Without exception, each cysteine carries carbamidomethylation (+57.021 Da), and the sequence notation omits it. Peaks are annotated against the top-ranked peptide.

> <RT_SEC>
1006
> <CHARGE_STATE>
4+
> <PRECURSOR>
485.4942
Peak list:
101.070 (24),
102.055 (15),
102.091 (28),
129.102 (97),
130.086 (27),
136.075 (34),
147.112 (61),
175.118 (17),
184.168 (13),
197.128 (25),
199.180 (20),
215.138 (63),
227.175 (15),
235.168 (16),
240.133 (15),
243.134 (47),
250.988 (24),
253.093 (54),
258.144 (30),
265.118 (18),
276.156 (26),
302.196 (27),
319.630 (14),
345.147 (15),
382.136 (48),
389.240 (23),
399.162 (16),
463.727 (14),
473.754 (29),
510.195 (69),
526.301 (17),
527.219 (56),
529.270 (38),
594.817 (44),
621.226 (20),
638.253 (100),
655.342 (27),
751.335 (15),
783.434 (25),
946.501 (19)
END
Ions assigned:
mz,ion
147.112,y1
276.156,y2
389.240,y3
526.301,y4
655.342,y5
783.434,y6
946.501,y7
473.754,y7++
594.817,y9++
253.093,b2
382.136,b3
510.195,b4
638.253,b5
319.630,b5++
751.335,b6
129.102,y1-H2O
130.086,y1-NH3
258.144,y2-H2O
529.270,y8-H2O++
621.226,b5-NH3
199.180,internal IL-CO
215.138,internal LE-CO
227.175,internal IL
243.134,internal LE
101.070,imm. Q
102.055,imm. E
136.075,imm. Y
Best match: DHEQQILEYKEHLEK, near certain, 99%
Modified residues: none
Formula: C85H131N23O29
Precursor mass error: -0.3 ppm
Backbone bonds with an ion: 12 of 14
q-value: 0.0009
Protein: Lamin-B3 (lmnb3.L, P10999)
Species: Xenopus laevis
Residues the ladder does not order: D1-H2, L7-E8

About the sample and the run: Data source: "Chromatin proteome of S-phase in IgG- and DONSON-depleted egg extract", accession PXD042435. The biological source of the sample is Xenopus laevis. Proteins were digested with trypsin. Tandem mass spectra were obtained on Orbitrap Fusion Lumos.